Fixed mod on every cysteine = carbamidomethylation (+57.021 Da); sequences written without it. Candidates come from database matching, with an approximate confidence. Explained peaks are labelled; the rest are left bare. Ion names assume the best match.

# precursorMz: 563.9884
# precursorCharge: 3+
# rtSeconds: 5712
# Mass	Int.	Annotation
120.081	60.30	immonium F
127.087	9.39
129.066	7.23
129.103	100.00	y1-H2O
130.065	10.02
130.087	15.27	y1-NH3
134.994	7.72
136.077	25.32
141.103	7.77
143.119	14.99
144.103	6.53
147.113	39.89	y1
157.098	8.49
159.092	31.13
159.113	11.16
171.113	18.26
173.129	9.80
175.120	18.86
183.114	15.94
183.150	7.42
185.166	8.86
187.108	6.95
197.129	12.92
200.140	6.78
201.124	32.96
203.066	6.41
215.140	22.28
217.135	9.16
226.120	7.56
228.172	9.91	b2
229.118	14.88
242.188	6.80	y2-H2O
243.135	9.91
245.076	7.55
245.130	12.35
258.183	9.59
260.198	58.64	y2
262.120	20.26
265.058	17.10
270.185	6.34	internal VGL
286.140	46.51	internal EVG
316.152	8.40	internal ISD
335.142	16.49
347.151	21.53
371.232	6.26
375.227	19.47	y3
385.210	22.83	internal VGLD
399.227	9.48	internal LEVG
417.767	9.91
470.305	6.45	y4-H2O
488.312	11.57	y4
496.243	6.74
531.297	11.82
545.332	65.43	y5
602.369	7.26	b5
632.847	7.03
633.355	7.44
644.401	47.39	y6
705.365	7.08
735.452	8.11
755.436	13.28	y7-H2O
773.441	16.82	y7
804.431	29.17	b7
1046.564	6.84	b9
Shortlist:
1. VKFNISDLEVGLDLK, near certain, 99%
Molecular formula: C77H128N18O24
Mass error: +5.0 ppm
Explained intensity: 54%

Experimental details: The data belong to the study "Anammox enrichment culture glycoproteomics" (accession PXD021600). The study's record names Candidatus Kuenenia stuttgartensis and Candidatus Brocadia sapporoensis. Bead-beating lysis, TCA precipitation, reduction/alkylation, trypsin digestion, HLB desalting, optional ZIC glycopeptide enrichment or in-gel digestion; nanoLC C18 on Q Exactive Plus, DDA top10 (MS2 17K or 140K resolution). enzyme=trypsin. The spectra were recorded with HCD fragmentation.